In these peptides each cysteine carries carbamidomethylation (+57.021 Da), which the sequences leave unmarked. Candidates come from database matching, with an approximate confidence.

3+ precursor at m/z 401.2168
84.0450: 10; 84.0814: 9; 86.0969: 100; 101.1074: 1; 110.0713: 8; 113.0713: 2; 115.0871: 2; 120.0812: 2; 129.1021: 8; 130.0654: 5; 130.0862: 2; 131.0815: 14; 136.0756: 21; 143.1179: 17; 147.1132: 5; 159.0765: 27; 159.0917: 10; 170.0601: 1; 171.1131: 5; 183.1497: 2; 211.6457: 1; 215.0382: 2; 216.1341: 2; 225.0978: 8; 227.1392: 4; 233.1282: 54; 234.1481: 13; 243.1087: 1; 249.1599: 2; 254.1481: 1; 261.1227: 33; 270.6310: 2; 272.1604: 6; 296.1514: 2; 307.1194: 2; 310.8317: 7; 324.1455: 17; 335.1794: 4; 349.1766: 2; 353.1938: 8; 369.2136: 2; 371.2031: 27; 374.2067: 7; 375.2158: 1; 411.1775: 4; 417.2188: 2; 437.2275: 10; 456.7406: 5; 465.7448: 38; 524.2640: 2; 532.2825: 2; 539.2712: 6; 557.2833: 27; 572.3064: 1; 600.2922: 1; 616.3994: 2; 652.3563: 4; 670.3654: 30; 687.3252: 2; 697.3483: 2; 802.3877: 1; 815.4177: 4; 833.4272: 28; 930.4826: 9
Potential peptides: {"TGLPYIWHSK": 0.65, "TGLPYLWHSK": 0.35}
Mass alone cannot separate the I and L versions.
Labelled peaks (top candidate):
- 147.11: y1
- 234.15: y2
- 371.20: y3
- 557.28: y4
- 670.37: y5
- 833.43: y6
- 417.22: y6++
- 930.48: y7
- 465.74: y7++
- 310.83: y7+++
- 159.08: b2
- 272.16: b3
- 369.21: b4
- 129.10: y1-H2O
- 130.09: y1-NH3
- 216.13: y2-H2O
- 353.19: y3-H2O
- 539.27: y4-H2O
- 270.63: y4-NH3++
- 652.36: y5-H2O
- 815.42: y6-H2O
- 456.74: y7-H2O++
- 254.15: b3-H2O
- 131.08: a2
- 143.12: internal-GL-CO
- 171.11: internal-GL
- 225.10: internal-HS
- 233.13: internal-PY-CO
- 261.12: internal-PY
- 296.15: internal-WH-CO
- 324.15: internal-WH
- 374.21: internal-LPY
- 411.18: internal-WHS
- 437.23: internal-IWH
- 524.26: internal-IWHS
- 600.29: internal-YIWH
- 697.35: internal-PYIWH
- 84.08: K-NH3 immonium
- 86.10: L/I immonium
- 101.11: K immonium
- 110.07: H immonium
- 136.08: Y immonium
- 159.09: W immonium

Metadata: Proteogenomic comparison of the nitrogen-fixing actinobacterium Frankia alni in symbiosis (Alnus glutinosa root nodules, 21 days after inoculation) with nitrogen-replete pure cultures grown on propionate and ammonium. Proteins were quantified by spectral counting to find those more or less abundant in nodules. Pellets lysed in LDS buffer with bead-beating, short SDS-PAGE, single-band in-gel reduction, iodoacetamide alkylation and trypsin digestion. NanoLC C18 60 min gradient on a Q Exactive HF, Top20 data-dependent acquisition, spectral counting. Conditions of this sample: organism: Frankia alni; strain: ACN14a. The proteins were cleaved with trypsin. Recorded on Q Exactive HF.